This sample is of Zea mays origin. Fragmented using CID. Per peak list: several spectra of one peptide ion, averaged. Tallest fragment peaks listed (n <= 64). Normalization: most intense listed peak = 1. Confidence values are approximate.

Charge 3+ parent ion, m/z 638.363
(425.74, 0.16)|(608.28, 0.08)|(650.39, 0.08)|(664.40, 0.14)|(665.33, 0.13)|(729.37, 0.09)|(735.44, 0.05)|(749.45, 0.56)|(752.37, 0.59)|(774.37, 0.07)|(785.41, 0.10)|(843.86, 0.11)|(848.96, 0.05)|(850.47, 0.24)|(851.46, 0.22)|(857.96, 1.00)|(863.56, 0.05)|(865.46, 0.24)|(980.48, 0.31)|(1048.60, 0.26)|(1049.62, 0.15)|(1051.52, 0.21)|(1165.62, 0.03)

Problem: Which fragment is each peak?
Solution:
| m/z | ion |
|---|---|
| 752.37 | y6 |
| 865.46 | y7 |
| 980.48 | y8 |
| 1051.52 | y9 |
| 857.96 | y15++ |
| 650.39 | b6 |
| 749.45 | b7 |
| 1048.60 | b10 |
| 848.96 | y15-H2O++ |
| 664.40 | int. PRPTVL |
| 1049.62 | b10 isotope |

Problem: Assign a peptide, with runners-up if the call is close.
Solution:
#1 VVPRPTVLADLSFEEIK - secure, 99%

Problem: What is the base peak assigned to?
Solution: mz=857.96; ion=y15++; description=the last 15 residues (PRPTVLADLSFEEIK), charge 2+

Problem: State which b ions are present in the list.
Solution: b6, b7 and b10.